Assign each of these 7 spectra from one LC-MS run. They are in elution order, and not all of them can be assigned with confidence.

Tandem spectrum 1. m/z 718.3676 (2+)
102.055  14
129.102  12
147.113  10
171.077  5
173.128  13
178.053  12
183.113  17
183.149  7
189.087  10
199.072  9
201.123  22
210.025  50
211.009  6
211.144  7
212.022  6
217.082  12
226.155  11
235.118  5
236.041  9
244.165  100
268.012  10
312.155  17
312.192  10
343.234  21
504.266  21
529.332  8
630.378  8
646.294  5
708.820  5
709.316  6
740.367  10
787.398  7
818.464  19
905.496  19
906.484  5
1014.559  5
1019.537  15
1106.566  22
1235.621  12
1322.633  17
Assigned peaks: {"y1": 147.113, "y2": 244.165, "y3": 343.234, "y5": 529.332, "y6": 630.378, "y8": 818.464, "y9": 905.496, "y10": 1019.537, "y11": 1106.566, "y12": 1235.621, "y13": 1322.633, "b2": 201.123, "y1-H2O": 129.102, "y2-H2O": 226.155, "b2-H2O": 183.113, "b3-H2O": 312.155, "a2": 173.128, "int(ST-H2O)": 171.077, "int(ST)": 189.087, "int(SE-H2O)": 199.072, "int(SE)": 217.082, "Imm-E": 102.055}
Match: ISESNSTSTSVVPK
Confidence: 0.99
Chemical formula: C59H102N16O25; Theoretical neutral mass: 1434.7202 Da

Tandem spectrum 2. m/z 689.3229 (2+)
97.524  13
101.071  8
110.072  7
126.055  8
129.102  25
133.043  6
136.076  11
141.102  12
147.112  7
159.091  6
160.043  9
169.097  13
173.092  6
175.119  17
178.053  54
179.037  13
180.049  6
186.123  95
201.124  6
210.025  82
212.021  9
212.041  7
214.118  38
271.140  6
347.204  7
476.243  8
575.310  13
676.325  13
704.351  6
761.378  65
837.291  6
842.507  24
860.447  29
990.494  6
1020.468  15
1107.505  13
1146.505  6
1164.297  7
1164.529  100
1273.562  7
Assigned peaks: {"y1": 175.119, "y3": 347.204, "y4": 476.243, "y5": 575.310, "y6": 704.351, "y7": 761.378, "y8": 860.447, "y9": 1020.468, "y10": 1107.505, "y11": 1164.529, "b2": 214.118, "b3": 271.140, "a2": 186.123, "int(TA)": 173.092, "Imm-C(cam)": 133.043}
Match: NVGSC[Carbamidomethyl]VGEVETAR
Confidence: 0.99
Chemical formula: C54H92N18O22S; Theoretical neutral mass: 1376.6354 Da

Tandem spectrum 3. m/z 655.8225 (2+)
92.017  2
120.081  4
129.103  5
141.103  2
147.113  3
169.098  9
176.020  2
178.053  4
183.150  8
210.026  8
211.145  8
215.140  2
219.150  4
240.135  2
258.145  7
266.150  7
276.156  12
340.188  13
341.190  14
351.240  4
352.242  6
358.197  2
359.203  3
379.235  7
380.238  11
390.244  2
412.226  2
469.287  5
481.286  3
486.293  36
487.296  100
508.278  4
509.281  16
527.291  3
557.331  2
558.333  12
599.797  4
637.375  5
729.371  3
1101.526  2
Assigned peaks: {"y1": 147.113, "y6++": 359.203, "y1-H2O": 129.103, "a2": 219.150, "Imm-F": 120.081}
Match: VFESMQQLSNK
Confidence: 0.60
Alternative assignments: something unlisted (0.40)

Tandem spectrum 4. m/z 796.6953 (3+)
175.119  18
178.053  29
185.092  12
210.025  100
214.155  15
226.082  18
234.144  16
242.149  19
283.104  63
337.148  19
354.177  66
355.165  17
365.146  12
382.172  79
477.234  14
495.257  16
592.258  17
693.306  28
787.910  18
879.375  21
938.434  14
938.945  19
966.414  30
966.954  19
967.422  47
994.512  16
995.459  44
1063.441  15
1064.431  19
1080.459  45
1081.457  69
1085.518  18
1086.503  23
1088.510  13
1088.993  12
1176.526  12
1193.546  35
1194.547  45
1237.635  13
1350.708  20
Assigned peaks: {"y1": 175.119, "y6++": 382.172, "y17++": 938.434, "y18++": 966.954, "y19++": 995.459, "y20++": 1088.510, "b6-H2O": 592.258, "a2": 185.092, "parent++": 1194.547}
Match: DPWGGPLEINTADSATDDDRSR
Confidence: 0.90
Chemical formula: C98H150N30O40; Theoretical neutral mass: 2387.0626 Da

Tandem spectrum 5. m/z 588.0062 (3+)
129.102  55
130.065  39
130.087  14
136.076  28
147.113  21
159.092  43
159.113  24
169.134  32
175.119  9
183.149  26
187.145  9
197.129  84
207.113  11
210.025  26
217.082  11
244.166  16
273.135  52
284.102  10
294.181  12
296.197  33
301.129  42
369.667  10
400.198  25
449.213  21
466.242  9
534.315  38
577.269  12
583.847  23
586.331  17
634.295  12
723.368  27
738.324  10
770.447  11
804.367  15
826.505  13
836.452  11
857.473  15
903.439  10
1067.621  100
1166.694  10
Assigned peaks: {"y1": 175.119, "y5": 586.331, "y7": 770.447, "y10": 1067.621, "y10++": 534.315, "y11": 1166.694, "y11++": 583.847, "b2": 301.129, "b3": 400.198, "b2-NH3": 284.102, "a2": 273.135, "int(VPV)": 296.197, "Imm-W": 159.092}
Match: NWVPVVPLSALPKGER
Confidence: 0.99
Chemical formula: C82H132N22O21; Theoretical neutral mass: 1760.9937 Da

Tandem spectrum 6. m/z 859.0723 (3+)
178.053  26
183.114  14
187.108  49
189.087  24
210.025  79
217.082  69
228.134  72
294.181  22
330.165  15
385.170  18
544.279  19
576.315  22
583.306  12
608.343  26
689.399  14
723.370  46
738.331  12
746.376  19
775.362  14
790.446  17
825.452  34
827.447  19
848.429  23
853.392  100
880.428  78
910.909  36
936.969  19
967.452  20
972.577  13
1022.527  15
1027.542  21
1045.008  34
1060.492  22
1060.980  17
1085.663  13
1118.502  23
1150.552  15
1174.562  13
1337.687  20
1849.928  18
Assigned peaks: {"y9": 1150.552, "y14++": 853.392, "y15++": 910.909, "y16++": 967.452, "y17++": 1060.492, "b2": 228.134}
Match: LNLDWIDPDQSQEKENEAFQR
Confidence: 0.90
Chemical formula: C111H167N31O40; Theoretical neutral mass: 2574.1987 Da

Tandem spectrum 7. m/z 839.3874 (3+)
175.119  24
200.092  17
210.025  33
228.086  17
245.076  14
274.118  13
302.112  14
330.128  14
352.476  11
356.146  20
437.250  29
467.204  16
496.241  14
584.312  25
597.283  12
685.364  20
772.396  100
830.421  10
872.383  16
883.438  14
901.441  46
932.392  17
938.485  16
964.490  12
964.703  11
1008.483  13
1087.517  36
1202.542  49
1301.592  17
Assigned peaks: {"y1": 175.119, "y3": 437.250, "y4": 584.312, "y5": 685.364, "y6": 772.396, "y7": 901.441, "y8": 1087.517, "y9": 1202.542, "y10": 1301.592, "b8": 872.383, "y7-H2O": 883.438, "b5-NH3": 496.241, "int(ED)": 245.076, "int(DW-CO)": 274.118, "int(DW)": 302.112, "int(DVD)": 330.128}
Match: GLDNLETEVEDVDWESTFYVR
Confidence: 0.99
Chemical formula: C111H162N26O41; Theoretical neutral mass: 2515.1391 Da

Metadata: Sampled organism(s): Arabidopsis thaliana. Sample details: material: seedlings, GFP immunoprecipitate. Proteolysis: trypsin. The measurements were made on Q Exactive Plus.